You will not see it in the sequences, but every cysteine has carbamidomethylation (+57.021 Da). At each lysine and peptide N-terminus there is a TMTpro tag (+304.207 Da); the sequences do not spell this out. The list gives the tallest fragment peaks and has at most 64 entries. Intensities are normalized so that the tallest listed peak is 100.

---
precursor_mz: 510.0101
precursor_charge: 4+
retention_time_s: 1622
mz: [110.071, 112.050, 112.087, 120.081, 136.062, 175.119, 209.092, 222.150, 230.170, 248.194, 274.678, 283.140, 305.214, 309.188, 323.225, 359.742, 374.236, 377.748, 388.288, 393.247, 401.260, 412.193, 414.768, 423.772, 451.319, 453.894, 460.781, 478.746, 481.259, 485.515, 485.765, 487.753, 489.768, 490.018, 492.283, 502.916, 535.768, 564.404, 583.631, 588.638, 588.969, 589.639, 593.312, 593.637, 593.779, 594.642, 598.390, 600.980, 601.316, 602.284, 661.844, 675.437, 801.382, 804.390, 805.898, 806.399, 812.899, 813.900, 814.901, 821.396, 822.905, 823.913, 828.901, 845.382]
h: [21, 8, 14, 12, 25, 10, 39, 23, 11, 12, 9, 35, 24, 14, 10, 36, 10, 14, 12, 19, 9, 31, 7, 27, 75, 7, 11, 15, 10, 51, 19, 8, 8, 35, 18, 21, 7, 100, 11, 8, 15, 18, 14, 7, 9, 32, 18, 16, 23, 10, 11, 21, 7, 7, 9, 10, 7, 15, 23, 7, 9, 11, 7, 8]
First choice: SRS(+79.97)HSDNDRFK
Posterior probability: 0.60
Runners-up: S(+79.97)RSHSDNDRFK (0.35)
The peaks do not settle the modification site.
Assignments (first sequence):
| m/z | ion |
|---|---|
| 451.319 | y1 |
| 598.390 | y2 |
| 377.748 | y3^2 |
| 492.283 | y5^2 |
| 593.312 | y7^2 |
| 661.844 | y8^2 |
| 274.678 | b2^2 |
| 309.188 | b3-H3PO4^2 |
| 478.746 | b6-H3PO4^2 |
| 535.768 | b7-H3PO4^2 |
| 485.515 | p-H3PO4^4 |
| 110.071 | H immonium |
| 112.087 | R-NH3 immonium |
| 120.081 | F immonium |
| 305.214 | cleaved tag |
| 485.765 | p-H3PO4^4 isotope |

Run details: Material from Homo sapiens was analysed. Recorded for this sample: strain: HEC-50B; material: cells; time: 12 days culture; extract: phosphopeptides (Fe-NTA enrichment); mixed conditions: wild type and MAPK14 knockout, 2D monolayer and 3D spheroid; fraction: 4. Digest: trypsin. The mass spectrometer used was Orbitrap Exploris 480, with HCD as the fragmentation method.